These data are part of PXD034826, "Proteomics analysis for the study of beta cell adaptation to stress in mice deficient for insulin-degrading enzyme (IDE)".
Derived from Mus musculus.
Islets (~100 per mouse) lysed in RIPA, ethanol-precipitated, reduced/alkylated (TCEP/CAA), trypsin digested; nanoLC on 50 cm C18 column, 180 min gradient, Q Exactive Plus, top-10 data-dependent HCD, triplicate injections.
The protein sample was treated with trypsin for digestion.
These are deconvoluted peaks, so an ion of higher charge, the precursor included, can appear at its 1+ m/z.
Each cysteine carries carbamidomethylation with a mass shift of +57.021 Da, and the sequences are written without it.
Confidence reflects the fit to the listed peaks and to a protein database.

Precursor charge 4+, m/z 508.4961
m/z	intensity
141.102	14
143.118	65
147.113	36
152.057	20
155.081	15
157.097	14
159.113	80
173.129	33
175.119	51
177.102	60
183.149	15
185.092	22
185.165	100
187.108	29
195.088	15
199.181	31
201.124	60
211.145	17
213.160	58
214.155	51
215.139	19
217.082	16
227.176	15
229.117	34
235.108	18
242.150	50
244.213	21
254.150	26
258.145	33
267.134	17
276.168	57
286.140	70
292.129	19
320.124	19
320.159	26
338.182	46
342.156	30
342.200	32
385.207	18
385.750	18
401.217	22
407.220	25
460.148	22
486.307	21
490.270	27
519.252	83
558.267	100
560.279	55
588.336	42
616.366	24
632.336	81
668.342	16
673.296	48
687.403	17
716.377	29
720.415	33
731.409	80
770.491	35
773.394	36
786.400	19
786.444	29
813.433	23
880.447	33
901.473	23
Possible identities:
* KKPGVFIPSCDEDGYYR: probable, 90%
Chemical formula: C91H135N23O28S
Theoretical neutral mass: 2029.9568 Da
Error: -0.7 ppm
Matched intensity: 13%
Bonds covered: 5 of 16
Protein match: Testican-2 (Spock2, Q9ER58)
Residues: 327-343
Precursor neutral mass: 2029.955 Da
Interpreted peaks: {"558.267": "y4", "175.119": "y1", "673.296": "y5", "338.182": "y2", "770.491": "b7", "385.750": "b7²⁺"}